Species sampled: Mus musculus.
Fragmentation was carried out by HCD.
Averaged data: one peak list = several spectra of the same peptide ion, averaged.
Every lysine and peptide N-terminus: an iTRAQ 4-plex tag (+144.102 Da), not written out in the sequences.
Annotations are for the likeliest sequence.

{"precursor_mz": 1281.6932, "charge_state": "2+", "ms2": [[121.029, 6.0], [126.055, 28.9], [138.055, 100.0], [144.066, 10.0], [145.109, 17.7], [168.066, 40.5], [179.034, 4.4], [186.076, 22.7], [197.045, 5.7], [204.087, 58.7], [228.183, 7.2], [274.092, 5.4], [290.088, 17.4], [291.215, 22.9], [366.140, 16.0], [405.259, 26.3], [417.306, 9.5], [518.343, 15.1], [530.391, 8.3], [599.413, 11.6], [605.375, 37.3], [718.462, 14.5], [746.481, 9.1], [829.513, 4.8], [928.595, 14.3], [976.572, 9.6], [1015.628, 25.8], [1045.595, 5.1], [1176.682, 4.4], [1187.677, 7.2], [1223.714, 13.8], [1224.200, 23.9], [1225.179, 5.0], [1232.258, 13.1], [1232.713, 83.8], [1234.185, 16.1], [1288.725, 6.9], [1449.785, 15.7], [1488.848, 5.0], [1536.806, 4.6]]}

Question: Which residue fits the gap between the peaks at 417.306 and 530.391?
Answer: Subtraction gives 113.085, which matches the residue mass of leucine or isoleucine (L/I) (113.084).

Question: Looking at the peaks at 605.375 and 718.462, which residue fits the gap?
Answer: The gap comes to 113.087. The residue that fits is leucine or isoleucine (L/I), residue mass 113.084.

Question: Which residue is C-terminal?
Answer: Lysine (K)

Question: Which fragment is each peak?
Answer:
| m/z | ion |
|---|---|
| 291.215 | y1 |
| 405.259 | y2 |
| 518.343 | y3 |
| 605.375 | y4 |
| 718.462 | y5 |
| 928.595 | y7 |
| 1015.628 | y8 |
| 1187.677 | y10 |
| 1288.725 | y11 |
| 1488.848 | y13 |
| 417.306 | b1 |
| 530.391 | b2 |
| 599.413 | b3-H3PO4 |
| 746.481 | b4-H3PO4 |
| 976.572 | b6-H3PO4 |
| 1176.682 | b8-H3PO4 |
| 1449.785 | b11-H3PO4 |
| 1536.806 | b12-H3PO4 |
| 1232.713 | p-H3PO4²⁺ |
| 145.109 | tag ion |

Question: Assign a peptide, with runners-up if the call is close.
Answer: KLS(ph)FTESLTGDSPLLSLNK [high] or KLSFT(ph)ESLTGDSPLLSLNK [very low]
The peaks do not settle the modification site.